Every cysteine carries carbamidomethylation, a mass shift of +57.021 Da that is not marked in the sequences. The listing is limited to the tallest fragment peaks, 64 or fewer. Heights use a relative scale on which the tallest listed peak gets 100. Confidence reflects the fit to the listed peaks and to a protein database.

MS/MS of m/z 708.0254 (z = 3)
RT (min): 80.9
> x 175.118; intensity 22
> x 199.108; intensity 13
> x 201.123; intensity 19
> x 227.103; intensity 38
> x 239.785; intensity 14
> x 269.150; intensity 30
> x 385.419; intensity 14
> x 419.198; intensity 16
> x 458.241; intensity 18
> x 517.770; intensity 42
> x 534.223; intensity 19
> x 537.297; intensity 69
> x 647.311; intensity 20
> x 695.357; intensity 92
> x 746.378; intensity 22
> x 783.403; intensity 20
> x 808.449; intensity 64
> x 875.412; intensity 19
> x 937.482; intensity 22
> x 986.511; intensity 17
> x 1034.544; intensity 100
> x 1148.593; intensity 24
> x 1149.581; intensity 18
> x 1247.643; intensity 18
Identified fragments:
- 175.118: y1
- 537.297: y4
- 269.150: y4++
- 695.357: y6
- 808.449: y7
- 937.482: y8
- 1034.544: y9
- 517.770: y9++
- 1148.593: y10
- 1247.643: y11
- 201.123: b2
- 419.198: b4
- 534.223: b5
- 647.311: b6
- 746.378: b7
- 875.412: b8
- 199.108: internal TP
- 227.103: internal PE
Candidate peptides:
1. LSAM[Oxidation]DLVEVNPELGTPHQR [99%]
PTMs: oxidation on M4
Elemental formula: C90H148N26O31S
Precursor error: +0.9 ppm
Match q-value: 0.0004
From protein: Arginase (BV898_10677, A0A1W0WJ56)
Residues: 293-311
Residues whose order the peaks leave open: L1-S2, A3-M4, G14-T15, P16-Q18

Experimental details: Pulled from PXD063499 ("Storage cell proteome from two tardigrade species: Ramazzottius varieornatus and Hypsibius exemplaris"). Organisms in this study: Ramazzottius varieornatus and Hypsibius exemplaris. The sample: material: storage cells; treatment: starved 48 h. Cleaved with trypsin. Recorded with HCD fragmentation (instrument: Orbitrap Exploris 480).